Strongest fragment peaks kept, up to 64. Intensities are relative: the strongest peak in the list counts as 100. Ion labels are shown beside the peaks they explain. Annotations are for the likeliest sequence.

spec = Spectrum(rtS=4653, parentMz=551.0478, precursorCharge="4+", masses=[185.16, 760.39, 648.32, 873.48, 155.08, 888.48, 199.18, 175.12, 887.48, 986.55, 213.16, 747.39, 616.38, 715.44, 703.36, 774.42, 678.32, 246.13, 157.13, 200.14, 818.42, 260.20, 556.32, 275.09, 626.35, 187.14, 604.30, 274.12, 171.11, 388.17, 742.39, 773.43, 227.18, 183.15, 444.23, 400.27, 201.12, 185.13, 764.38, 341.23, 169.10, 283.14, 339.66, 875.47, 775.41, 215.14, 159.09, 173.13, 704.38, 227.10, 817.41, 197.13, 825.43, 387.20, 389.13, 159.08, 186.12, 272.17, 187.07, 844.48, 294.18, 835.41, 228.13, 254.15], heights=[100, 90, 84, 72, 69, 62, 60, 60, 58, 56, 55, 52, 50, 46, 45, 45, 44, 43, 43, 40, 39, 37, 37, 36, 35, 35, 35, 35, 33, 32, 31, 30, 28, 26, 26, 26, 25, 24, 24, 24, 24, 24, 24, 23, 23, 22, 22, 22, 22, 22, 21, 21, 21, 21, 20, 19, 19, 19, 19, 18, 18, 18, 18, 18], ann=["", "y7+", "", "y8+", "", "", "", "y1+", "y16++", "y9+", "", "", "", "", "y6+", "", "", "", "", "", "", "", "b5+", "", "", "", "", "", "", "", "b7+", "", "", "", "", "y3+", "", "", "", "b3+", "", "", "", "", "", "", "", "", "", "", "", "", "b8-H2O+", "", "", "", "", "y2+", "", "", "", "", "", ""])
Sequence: RALSQADTVC(+57.02)ILIGSTDKPR
Match confidence: 0.99
Alternatives: none in contention
Mods: carbamidomethylation on C10
Elemental formula: C92H161N29O31S
Precursor error: -0.6 ppm
Source protein: Nicotinamide-nucleotide adenylyltransferase (Rmet_5104, Q1LD13)
Protein positions: 30-49
Protein's organism: Cupriavidus metallidurans
Measured neutral mass: 2200.162 Da
Order not shown by the fragments: R1-L3, A6-D7, T8-I11, S15-D17

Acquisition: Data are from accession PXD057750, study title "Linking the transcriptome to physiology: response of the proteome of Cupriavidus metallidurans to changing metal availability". The sample analysed here came from Cupriavidus metallidurans CH34. Sample details: medium: Tris-buffered mineral salt medium with sodium gluconate. Proteins were cut into peptides with trypsin. Run on Orbitrap Exploris 480, fragmented with HCD.